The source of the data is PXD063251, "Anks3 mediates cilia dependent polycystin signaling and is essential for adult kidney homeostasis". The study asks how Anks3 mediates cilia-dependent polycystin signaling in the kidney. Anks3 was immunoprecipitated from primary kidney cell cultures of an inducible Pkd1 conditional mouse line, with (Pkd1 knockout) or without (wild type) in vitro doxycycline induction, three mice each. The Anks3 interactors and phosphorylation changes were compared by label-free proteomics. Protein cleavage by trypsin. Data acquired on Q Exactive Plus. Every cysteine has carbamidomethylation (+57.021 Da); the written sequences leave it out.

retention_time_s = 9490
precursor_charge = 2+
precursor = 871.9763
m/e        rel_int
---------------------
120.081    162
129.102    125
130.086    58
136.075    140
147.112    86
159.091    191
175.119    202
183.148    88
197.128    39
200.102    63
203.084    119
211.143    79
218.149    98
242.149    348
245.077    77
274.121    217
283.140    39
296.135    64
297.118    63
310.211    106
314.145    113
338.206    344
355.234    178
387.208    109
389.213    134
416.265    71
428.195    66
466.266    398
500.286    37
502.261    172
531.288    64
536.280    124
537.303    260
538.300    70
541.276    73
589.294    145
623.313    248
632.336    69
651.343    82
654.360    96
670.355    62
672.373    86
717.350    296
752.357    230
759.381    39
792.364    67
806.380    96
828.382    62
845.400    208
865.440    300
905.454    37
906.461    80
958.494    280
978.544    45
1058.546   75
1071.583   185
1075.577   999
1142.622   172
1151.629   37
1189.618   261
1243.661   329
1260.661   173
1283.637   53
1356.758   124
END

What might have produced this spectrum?
AMALLTALLQGASPTER
Posterior probability: 99%

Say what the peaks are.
[(175.119, "y(1)"), (203.084, "b(2)"), (274.121, "b(3)"), (387.208, "b(4)"), (500.286, "b(5)"), (502.261, "y(4)"), (589.294, "y(5)"), (654.360, "b(7)-H2O"), (670.355, "y(13)-NH3 2+"), (672.373, "b(7)"), (717.350, "y(7)"), (828.382, "y(8)-NH3"), (845.400, "y(8)"), (958.494, "y(9)"), (1071.583, "y(10)"), (1142.622, "y(11)"), (1243.661, "y(12)"), (1356.758, "y(13)")]
Probable co-eluting peptide: QLLQANPILESFGNAK (2+), giving y(1) 147.112, y(2) 218.149, b(2) 242.149, b(3) 355.234, y(4) 389.213, y(5) 536.280, y(6) 623.313, y(7) 752.357, y(8) 865.440, y(10) 1075.577, y(11) 1189.618, y(12) 1260.661